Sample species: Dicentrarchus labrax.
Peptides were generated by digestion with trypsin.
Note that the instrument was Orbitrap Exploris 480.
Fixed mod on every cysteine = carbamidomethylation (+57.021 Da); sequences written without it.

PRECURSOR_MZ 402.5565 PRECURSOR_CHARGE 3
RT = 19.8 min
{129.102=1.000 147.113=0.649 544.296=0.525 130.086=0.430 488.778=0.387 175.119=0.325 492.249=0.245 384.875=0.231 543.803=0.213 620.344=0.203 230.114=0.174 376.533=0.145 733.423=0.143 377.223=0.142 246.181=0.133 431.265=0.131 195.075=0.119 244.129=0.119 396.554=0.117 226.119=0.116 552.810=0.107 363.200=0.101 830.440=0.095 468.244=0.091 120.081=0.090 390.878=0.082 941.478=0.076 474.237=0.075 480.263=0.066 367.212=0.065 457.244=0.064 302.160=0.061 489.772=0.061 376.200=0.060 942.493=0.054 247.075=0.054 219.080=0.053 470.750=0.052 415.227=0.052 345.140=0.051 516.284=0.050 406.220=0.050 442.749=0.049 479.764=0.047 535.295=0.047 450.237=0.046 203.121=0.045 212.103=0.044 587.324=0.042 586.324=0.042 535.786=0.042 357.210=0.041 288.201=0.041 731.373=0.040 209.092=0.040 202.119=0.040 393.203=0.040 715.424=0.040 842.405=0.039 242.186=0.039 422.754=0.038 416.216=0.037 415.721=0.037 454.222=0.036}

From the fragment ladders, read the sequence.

The precursor ion at m/z 402.5565 carries charge 3+, so its neutral mass is 1204.648 Da.

y ions read from the C-terminal end; the starting point is water plus a proton (19.018):
y1 147.113: +128.095 = K
y2 246.181: +99.068 = V
y3 377.223: +131.042 = M
y4 492.249: +115.026 = D
y5 620.344: +128.095 = K
y6 733.423: +113.079 = L/I
The whole peptide (MH+) lies 472.23 above the last y ion, matching a gap, left open

b ladder, read from the N-terminal end, beginning with a proton (1.007):
b2 230.114: +229.107 = tentatively Q + T, order unknown
b3 345.140: +115.026 = tentatively D
b5 586.324: +241.184 = tentatively K + L/I, order unknown

Across the two ladders, b 345.140 to the complement of y 733.423: 128.10 = K

Result: {229.107}{115.026}KLKDMVK, incomplete where a mass is shown. Mass does not tell L from I, so L stands for either.

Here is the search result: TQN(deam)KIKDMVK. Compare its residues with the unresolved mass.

229.107 Da is TQ, whose residues add up to 229.106.
115.026 Da is N(deam), whose residues add up to 115.027.
Total: 1204.649 Da calculated, 1204.648 Da from the precursor.

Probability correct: 0.99
Peak annotations:
mz,ion
147.113,y1
246.181,y2
377.223,y3
492.249,y4
620.344,y5
733.423,y6
367.212,y6²⁺
431.265,y7²⁺
488.778,y8²⁺
552.810,y9²⁺
230.114,b2
345.140,b3
586.324,b5
415.227,b7²⁺
129.102,y1-H2O
130.086,y1-NH3
474.237,y4-H2O
302.160,y5-NH3²⁺
715.424,y6-H2O
422.754,y7-NH3²⁺
480.263,y8-NH3²⁺
543.803,y9-H2O²⁺
544.296,y9-NH3²⁺
212.103,b2-H2O
406.220,b7-H2O²⁺
202.119,a2
396.554,precursor-H2O³⁺
219.080,internal DM-CO
242.186,internal KI
244.129,internal N(deam)K
247.075,internal DM
357.210,internal N(deam)KI